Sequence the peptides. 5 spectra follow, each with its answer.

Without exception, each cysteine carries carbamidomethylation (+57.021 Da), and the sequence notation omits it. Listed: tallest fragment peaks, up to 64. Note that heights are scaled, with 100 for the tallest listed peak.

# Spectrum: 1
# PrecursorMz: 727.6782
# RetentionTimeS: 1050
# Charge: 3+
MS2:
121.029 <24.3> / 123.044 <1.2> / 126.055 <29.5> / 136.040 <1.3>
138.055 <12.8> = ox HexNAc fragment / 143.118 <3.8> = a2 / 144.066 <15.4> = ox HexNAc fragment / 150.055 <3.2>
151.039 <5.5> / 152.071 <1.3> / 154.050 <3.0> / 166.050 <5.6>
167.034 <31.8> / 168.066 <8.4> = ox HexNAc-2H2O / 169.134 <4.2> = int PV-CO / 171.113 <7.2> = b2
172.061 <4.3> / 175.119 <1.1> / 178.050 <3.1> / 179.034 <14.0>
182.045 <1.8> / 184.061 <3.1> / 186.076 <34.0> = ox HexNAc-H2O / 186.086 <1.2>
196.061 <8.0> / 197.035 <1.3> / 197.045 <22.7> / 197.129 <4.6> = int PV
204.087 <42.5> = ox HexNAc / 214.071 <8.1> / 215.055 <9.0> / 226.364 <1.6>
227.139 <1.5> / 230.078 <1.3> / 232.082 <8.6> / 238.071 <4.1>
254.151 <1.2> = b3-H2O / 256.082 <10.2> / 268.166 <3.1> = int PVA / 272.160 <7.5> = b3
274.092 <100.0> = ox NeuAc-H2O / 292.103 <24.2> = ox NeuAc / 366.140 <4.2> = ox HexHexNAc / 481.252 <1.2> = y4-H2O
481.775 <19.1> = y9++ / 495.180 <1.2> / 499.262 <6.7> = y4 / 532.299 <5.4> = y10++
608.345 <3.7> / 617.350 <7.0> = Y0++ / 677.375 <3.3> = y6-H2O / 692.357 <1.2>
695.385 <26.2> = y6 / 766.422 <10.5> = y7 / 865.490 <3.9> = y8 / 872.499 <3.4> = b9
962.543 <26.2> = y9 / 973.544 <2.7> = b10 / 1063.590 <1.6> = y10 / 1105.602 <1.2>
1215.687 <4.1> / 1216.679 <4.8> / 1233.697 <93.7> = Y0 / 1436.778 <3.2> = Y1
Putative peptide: GLTPVAPVHTNK with O-linked sugar of composition HexNAc1Hex1NeuAc2 (+947.323 Da) (unlocalised)
Certainty: 0.90

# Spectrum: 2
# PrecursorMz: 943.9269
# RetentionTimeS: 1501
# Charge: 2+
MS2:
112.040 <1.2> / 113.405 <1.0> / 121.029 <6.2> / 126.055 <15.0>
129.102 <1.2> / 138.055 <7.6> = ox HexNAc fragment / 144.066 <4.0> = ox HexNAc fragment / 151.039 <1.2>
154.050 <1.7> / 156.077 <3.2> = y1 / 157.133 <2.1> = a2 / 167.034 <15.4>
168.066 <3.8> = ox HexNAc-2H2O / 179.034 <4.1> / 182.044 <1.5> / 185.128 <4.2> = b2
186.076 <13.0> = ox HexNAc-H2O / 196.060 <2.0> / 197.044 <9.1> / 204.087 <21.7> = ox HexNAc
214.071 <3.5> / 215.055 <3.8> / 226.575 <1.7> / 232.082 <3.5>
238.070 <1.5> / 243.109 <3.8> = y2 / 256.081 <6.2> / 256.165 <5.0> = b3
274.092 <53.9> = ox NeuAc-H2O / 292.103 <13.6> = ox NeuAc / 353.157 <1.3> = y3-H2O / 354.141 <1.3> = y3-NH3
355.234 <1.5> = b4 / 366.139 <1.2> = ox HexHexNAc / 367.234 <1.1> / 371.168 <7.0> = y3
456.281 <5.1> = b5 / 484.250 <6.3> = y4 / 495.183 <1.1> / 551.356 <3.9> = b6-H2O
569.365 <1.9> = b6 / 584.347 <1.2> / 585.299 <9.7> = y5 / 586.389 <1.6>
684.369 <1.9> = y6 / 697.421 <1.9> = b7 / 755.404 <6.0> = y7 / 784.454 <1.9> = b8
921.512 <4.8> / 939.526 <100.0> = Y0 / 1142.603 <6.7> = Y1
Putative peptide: AIAVTLQSH, carrying O-linked sugar of composition HexNAc1Hex1NeuAc2 (+947.323 Da) at an undetermined site
Certainty: 0.90

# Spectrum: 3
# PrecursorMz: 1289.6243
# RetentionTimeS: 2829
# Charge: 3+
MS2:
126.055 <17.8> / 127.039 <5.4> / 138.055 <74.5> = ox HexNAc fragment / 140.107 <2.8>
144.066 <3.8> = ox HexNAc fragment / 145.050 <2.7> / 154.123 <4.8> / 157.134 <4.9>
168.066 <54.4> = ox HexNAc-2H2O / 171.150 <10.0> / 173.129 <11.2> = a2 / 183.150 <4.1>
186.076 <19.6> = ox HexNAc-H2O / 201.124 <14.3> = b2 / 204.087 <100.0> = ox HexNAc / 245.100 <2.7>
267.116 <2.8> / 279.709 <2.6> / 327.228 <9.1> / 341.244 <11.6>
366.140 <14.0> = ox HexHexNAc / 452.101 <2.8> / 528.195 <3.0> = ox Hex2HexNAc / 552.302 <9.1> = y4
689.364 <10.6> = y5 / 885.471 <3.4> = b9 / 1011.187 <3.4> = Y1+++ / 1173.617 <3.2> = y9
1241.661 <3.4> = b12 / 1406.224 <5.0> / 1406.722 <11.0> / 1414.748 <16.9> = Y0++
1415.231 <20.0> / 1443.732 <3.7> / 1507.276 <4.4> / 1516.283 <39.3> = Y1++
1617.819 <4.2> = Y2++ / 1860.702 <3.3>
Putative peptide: TVVTEAGNLLKDNATQEEILHYLEK carrying about 1038 Da of N-glycan of unsettled composition
Certainty: 0.90

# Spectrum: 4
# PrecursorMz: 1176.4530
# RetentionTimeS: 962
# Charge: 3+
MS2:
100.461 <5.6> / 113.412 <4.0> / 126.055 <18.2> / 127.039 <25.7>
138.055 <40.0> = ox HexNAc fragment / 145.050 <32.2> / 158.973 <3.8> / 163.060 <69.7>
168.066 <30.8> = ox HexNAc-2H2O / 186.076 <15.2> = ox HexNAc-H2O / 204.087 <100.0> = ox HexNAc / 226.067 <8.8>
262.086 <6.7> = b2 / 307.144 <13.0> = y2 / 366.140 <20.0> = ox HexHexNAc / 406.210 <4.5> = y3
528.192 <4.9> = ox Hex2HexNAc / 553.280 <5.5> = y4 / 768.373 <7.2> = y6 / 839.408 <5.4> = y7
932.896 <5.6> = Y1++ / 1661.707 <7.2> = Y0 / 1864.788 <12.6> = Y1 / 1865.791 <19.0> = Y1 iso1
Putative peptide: TCVSN[Glycan:HexNAc2Hex9]CTASQFVCK at M+1
Certainty: 0.90
Backbone bonds with an ion: 6 of 13

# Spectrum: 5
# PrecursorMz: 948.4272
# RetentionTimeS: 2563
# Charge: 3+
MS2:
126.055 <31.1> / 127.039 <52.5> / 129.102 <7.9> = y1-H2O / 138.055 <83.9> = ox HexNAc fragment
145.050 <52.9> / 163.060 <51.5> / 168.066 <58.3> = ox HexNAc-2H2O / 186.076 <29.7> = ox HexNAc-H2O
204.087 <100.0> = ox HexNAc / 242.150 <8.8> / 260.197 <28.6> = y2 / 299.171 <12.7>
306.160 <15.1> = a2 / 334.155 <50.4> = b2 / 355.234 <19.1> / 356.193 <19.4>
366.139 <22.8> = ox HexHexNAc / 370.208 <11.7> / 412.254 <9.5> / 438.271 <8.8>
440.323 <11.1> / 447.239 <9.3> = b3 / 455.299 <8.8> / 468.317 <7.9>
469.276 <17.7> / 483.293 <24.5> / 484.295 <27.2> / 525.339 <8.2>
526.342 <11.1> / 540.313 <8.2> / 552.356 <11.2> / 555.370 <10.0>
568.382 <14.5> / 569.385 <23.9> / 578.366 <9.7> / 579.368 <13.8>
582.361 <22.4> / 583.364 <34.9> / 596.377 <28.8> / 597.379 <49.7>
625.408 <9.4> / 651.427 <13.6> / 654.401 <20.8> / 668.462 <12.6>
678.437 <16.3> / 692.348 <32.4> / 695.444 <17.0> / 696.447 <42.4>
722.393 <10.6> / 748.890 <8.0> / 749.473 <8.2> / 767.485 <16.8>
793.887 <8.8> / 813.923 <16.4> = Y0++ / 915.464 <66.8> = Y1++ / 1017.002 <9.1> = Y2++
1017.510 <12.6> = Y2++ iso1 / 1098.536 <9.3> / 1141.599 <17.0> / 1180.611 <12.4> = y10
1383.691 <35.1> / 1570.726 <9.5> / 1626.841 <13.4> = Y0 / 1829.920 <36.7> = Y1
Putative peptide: FWLPHN[Glycan:HexNAc2Hex5]VTWADLK
Certainty: 0.90
Mass error: +0.5 ppm | Backbone bonds with an ion: 3 of 12

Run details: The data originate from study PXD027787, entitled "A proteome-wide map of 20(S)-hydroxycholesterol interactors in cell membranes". organism=Mus musculus. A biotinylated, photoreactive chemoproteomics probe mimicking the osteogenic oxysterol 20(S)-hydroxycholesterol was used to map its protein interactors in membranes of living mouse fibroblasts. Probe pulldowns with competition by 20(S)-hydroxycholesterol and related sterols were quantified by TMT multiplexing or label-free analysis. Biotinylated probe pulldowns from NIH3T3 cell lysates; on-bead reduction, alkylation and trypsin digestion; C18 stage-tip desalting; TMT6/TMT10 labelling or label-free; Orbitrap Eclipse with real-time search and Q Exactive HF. Sample details: strain: NIH3T3; material: cell lysate; extract: biotinylated 20(S)-hydroxycholesterol probe pulldown. Proteolysis was carried out with trypsin. These are HCD spectra.